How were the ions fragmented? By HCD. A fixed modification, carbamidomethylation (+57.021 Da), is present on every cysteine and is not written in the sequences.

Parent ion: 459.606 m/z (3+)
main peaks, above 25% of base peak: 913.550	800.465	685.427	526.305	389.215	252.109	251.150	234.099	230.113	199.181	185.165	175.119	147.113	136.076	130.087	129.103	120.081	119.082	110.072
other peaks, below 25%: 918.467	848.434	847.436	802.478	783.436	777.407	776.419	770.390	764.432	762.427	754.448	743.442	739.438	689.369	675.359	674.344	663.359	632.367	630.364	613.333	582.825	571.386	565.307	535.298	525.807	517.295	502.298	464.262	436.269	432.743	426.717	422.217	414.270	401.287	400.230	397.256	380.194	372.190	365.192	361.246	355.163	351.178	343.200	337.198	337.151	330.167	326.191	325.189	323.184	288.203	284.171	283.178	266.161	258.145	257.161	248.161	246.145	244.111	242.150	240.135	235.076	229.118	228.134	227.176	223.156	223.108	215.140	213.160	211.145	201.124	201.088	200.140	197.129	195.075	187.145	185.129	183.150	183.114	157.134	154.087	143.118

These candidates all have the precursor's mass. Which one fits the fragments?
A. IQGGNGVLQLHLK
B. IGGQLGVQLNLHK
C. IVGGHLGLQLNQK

IVGGHLGLQLNQK, labeled C.

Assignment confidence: very high, 99%
Annotation:
mz,ion
110.072,Imm-H
129.103,y1-H2O
130.087,y1-NH3
147.113,y1
185.165,a2
213.160,b2
252.109,int GGH
257.161,y2-H2O
258.145,y2-NH3
351.178,int VGGH
365.192,int GGHL
372.190,y3-NH3
389.215,y3
436.269,a5
464.262,b5
502.298,y4
517.295,y9-NH3 2+
525.807,y9 2+
582.825,y11 2+
613.333,y5-NH3
630.364,y5
632.367,y12 2+
743.442,y6
783.436,y7-NH3
800.465,y7
913.550,y8